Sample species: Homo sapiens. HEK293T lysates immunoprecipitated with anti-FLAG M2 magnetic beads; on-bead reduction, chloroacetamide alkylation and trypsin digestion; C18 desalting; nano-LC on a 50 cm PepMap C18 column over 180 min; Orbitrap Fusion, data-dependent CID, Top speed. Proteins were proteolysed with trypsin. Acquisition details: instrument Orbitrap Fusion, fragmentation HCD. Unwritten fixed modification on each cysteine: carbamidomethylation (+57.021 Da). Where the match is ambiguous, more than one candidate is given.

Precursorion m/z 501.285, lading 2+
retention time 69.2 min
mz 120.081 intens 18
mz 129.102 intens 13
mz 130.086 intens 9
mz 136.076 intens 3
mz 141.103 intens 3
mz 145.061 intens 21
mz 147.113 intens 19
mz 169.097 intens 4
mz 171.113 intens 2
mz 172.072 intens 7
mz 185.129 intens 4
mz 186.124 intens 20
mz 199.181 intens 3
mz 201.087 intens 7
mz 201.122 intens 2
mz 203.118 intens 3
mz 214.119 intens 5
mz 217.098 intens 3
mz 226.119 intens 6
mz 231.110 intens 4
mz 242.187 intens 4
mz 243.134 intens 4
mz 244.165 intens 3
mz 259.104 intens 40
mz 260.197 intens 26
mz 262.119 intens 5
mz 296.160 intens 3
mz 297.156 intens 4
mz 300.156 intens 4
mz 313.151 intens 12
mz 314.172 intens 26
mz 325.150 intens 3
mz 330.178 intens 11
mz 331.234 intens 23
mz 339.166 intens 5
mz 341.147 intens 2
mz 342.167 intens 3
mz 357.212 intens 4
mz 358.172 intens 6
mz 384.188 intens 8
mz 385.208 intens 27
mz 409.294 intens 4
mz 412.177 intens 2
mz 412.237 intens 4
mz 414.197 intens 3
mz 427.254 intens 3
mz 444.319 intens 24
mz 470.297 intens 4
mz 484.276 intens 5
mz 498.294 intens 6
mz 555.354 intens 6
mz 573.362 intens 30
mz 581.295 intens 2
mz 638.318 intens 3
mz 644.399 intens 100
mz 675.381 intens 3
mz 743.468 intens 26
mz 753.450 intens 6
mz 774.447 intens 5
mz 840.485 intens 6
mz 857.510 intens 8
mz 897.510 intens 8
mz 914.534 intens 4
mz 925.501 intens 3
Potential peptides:
- SGNVAELALK | 0.99
Calculated monoisotopic mass: 1000.5553 Da
Intensity explained: 78%
Source protein: Nuclear autoantigenic sperm protein (NASP, P49321)
Species: Homo sapiens
Neutral mass: 1000.555 Da
Residues whose order the peaks leave open: none
Annotation: 129.102 [y1-H2O]; 130.086 [y1-NH3]; 145.061 [b2]; 147.113 [y1]; 171.113 [int VA]; 172.072 [int GN]; 185.129 [int LA]; 186.124 [int NV-CO]; 201.087 [int AE]; 214.119 [int NV]; 231.110 [a3]; 242.187 [y2-H2O]; 243.134 [int EL]; 259.104 [b3]; 260.197 [y2]; 296.160 [int AEL-H2O]; 300.156 [int VAE]; 314.172 [int AEL]; 330.178 [a4]; 331.234 [y3]; 341.147 [b4-NH3]; 358.172 [b4]; 385.208 [int AELA]; 414.197 [int NVAE]; 427.254 [int ELAL]; 444.319 [y4]; 555.354 [y5-H2O]; 573.362 [y5]; 644.399 [y6]; 743.468 [y7]; 840.485 [y8-NH3]; 857.510 [y8]; 897.510 [y9-NH3]; 914.534 [y9]